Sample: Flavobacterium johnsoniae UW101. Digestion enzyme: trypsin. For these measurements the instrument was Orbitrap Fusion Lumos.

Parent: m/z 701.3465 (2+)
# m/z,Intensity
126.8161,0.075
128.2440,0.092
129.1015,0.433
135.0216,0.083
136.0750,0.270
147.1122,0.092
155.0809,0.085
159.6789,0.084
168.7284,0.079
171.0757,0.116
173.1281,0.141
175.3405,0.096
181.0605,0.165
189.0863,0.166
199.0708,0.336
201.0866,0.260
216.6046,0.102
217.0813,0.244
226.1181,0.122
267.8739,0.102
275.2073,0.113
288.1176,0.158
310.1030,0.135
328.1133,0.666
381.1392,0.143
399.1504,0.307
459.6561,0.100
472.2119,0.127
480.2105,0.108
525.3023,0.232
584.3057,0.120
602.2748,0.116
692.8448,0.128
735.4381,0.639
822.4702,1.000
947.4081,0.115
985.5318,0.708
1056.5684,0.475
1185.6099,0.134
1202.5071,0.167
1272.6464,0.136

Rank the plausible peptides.
1) ESEAYSPLSYKK, 99%

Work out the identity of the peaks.
y1-H2O 129.1015, Imm-Y 136.0750, y1 147.1122, a2 189.0863, b2-H2O 199.0708, internal EA 201.0866, b2 217.0813, y2 275.2073, internal SEA 288.1176, b3-H2O 328.1133, b4-H2O 399.1504, y4 525.3023, y10-H2O^2+ 584.3057, y6 735.4381, y7 822.4702, y8 985.5318, y9 1056.5684, y10 1185.6099, y11 1272.6464

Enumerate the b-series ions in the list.
b2.

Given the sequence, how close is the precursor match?
The computed m/z is 701.3485; the error is therefore -2.8 ppm.

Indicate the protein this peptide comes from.
AAA ATPase (Fjoh_3041, A5FFF1), residues 1059 to 1070.